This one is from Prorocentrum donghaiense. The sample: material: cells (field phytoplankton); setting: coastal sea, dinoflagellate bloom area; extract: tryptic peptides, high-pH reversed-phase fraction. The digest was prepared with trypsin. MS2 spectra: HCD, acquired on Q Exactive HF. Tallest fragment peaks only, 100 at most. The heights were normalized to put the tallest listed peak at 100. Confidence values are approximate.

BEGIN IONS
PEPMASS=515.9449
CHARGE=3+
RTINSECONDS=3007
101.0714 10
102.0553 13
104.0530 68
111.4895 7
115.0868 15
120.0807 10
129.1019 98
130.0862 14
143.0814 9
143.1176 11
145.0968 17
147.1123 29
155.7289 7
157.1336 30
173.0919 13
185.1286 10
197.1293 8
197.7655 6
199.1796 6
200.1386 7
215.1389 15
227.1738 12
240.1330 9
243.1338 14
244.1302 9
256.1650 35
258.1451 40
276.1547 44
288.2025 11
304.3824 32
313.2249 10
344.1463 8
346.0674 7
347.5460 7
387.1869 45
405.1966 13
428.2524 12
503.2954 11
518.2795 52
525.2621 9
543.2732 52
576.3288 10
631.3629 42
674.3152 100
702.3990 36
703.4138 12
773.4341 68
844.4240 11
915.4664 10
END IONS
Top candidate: KAIDDMVAALLEEK
Conf.: 0.99
Modifications: none
Monoisotopic mass: 1544.8120 Da
Mass error: +0.6 ppm
Matched intensity: 83%
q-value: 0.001
Neutral mass: 1544.813 Da
Marked peaks:
147.1123: y1
276.1547: y2
405.1966: y3
518.2795: y4
631.3629: y5
702.3990: y6
773.4341: y7
200.1386: b2
313.2249: b3
428.2524: b4
543.2732: b5
674.3152: b6
844.4240: b8
915.4664: b9
129.1019: y1-H2O
130.0862: y1-NH3
258.1451: y2-H2O
387.1869: y3-H2O
525.2621: b5-H2O
115.0868: internal AA-CO
143.0814: internal AA
157.1336: internal AI-CO
185.1286: internal AI
199.1796: internal LL-CO
215.1389: internal LE-CO
227.1738: internal LL
243.1338: internal LE
256.1650: internal AAL
344.1463: internal IDD
102.0553: imm(E)
104.0530: imm(M)